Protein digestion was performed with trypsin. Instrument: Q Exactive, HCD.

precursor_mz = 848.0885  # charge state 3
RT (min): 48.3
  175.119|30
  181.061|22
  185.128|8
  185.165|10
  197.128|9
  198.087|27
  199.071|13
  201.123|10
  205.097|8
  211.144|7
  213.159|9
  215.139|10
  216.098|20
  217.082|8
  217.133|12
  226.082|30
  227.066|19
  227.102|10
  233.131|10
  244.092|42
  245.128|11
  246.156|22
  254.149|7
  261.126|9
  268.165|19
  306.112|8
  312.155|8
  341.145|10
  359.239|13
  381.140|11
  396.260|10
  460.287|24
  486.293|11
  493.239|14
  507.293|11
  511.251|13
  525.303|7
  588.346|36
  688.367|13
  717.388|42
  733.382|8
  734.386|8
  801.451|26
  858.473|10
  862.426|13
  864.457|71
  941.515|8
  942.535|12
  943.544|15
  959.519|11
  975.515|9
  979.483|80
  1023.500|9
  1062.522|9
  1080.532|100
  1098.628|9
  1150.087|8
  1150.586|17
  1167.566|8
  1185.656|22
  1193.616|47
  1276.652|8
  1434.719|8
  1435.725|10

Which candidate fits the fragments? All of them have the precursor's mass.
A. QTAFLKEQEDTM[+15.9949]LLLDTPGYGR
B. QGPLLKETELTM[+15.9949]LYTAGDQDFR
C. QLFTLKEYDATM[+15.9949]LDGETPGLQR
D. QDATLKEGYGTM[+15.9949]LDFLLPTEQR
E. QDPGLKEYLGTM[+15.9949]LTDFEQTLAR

The answer is E, QDPGLKEYLGTM[+15.9949]LTDFEQTLAR.

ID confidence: very high
Peak identities: y1 (175.12), y2 (246.16), y3 (359.24), y4 (460.29), y5 (588.35), y6 (717.39), y7 (864.46), y8 (979.48), y9 (1080.53), y10 (1193.62), y20²⁺ (1150.09), b2 (244.09), b3 (341.15), b5 (511.25), y9-H2O (1062.52), y11-CH4SO (1276.65), y13-CH4SO (1434.72), b2-H2O (226.08), b2-NH3 (227.07), b4-NH3 (381.14), b5-H2O (493.24), a2 (216.10), int LA (185.13), int LT-H2O (197.13), int TD-H2O (199.07), int LT (215.14), int TD (217.08), int M[+15.9949]L-CO (233.13), int M[+15.9949]L (261.13), int PGL (268.17), int GTM[+15.9949] (306.11), int PGLK (396.26), int PGLKE (525.30), int PGLKEY (688.37), y20²⁺+i (1150.59), y13-CH4SO+i (1435.73)